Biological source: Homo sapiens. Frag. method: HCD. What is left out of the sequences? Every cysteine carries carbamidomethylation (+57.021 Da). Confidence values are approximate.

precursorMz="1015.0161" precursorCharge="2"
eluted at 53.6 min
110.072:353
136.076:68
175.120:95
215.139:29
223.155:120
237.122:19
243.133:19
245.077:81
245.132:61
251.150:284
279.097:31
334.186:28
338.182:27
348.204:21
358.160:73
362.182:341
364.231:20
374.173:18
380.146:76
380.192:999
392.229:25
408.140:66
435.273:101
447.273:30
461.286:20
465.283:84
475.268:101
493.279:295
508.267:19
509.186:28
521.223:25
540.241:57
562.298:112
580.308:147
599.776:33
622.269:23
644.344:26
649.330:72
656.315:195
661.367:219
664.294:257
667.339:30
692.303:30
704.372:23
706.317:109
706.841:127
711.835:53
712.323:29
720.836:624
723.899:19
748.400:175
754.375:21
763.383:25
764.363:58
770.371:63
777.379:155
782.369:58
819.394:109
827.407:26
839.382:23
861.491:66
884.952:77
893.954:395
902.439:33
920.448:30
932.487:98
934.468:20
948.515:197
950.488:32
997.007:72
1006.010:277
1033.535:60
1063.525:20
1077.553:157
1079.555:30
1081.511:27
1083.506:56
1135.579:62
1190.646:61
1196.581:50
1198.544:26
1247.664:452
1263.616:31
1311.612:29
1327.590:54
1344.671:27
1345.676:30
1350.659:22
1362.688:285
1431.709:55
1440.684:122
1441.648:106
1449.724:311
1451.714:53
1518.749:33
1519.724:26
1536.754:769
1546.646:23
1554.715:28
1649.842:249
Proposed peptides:
#1 ELHLSSN[Deamidated]GLESLSPEFLR | 99%
Elemental formula: C89H141N23O31; Theoretical neutral mass: 2028.0164 Da; Error: +0.6 ppm; Share of listed intensity explained: 68%; Bond coverage: 15 of 17; Protein's organism: Homo sapiens; Observed mass: 2028.018 Da; Residues whose order the peaks leave open: P14-E15, F16-L17
Identified fragments: 110.07: imm H; 175.12: y1+; 215.14: a2+; 223.16: internal LH-CO; 243.13: b2+; 251.15: internal LH; 338.18: internal HLS; 362.18: b3-H2O+; 364.23: internal LHL; 374.17: internal PEF; 380.19: b3+; 435.27: y3+; 465.28: a4+; 475.27: b4-H2O+; 493.28: b4+; 562.30: b5-H2O+; 580.31: b5+; 644.34: y5-NH3+; 649.33: b6-H2O+; 661.37: y5+; 667.34: b6+; 748.40: y6+; 754.38: a7+; 764.36: b7-H2O+; 782.37: b7+; 839.38: b8+; 861.49: y7+; 884.95: y16-H2O++; 893.95: y16++; 934.47: b9-H2O+; 948.52: y8+; 950.49: y17++; 1006.01: p-H2O++; 1077.55: y9+; 1081.51: b10+; 1190.65: y10+; 1247.66: y11+; 1263.62: b12-H2O+; 1344.67: y12-H2O+; 1345.68: y12-NH3+; 1350.66: b13-H2O+; 1362.69: y12+; 1431.71: y13-H2O+; 1449.72: y13+; 1518.75: y14-H2O+; 1519.72: y14-NH3+; 1536.75: y14+; 1649.84: y15+